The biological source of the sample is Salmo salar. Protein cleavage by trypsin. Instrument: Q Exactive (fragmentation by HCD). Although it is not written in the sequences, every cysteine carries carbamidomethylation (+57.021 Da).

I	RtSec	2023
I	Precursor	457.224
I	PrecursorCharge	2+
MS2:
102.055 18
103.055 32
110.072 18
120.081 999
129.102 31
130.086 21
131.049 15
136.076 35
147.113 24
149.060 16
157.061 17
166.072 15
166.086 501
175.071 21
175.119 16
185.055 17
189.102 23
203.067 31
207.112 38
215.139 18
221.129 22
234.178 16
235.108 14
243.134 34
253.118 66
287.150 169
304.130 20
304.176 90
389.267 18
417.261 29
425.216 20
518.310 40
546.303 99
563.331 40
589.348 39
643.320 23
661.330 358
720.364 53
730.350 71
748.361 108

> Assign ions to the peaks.
- 166.086: y1
- 253.118: y2
- 304.176: b2
- 417.261: b3
- 546.303: b4
- 661.330: b5
- 748.361: b6
- 235.108: y2-H2O
- 287.150: b2-NH3
- 643.320: b5-H2O
- 730.350: b6-H2O
- 389.267: a3
- 518.310: a4
- 720.364: a6
- 175.071: int. DS-CO
- 185.055: int. DS-H2O
- 203.067: int. DS
- 215.139: int. IE-CO
- 243.134: int. IE
- 102.055: imm E
- 120.081: imm F

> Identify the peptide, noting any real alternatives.
FRIEDSF (confidence 0.98)

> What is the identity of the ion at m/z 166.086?
m/z 166.086 is due to y1, that is, the last residue (F), charge 1+.

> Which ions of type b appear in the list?
b2, b3, b4, b5 and b6.